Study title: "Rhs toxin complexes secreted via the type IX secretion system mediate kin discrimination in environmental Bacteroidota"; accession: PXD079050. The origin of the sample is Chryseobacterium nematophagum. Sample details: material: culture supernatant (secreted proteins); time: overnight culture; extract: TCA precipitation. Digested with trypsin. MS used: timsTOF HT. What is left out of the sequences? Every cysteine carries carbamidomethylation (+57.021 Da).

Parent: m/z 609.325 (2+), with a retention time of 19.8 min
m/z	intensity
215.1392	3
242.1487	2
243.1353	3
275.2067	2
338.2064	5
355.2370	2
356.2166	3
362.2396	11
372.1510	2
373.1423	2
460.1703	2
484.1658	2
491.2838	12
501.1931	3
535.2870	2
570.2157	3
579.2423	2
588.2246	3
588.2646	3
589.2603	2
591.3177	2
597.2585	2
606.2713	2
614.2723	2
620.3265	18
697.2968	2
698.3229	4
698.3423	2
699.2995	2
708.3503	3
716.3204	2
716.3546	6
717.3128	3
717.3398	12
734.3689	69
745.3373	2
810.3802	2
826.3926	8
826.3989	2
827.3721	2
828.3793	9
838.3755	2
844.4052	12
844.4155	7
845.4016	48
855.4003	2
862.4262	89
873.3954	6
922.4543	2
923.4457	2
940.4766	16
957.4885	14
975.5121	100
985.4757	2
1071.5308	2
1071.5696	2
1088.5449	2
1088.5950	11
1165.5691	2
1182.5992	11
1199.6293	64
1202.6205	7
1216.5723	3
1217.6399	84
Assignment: ELLQNEESKK, 99%
Theoretical neutral mass: 1216.6299 Da
Explained intensity: 70%
Bonds covered: 9 of 9
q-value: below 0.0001
Observed mass: 1216.635 Da
Peak annotations: 215.1392 (a(2)); 242.1487 (int. LQ); 243.1353 (b(2)); 275.2067 (y(2)); 338.2064 (b(3)-H2O); 355.2370 (int. LLQ); 356.2166 (b(3)); 362.2396 (y(3)); 372.1510 (int. QNE); 460.1703 (int. NEES); 491.2838 (y(4)); 501.1931 (int. QNEE); 620.3265 (y(5)); 716.3546 (y(6)-H2O); 717.3398 (y(6)-NH3); 734.3689 (y(6)); 844.4155 (y(7)-H2O); 845.4016 (y(7)-NH3); 862.4262 (y(7)); 975.5121 (y(8)); 1071.5308 (b(9)); 1071.5696 (y(9)-NH3); 1088.5950 (y(9)); 1217.6399 (p)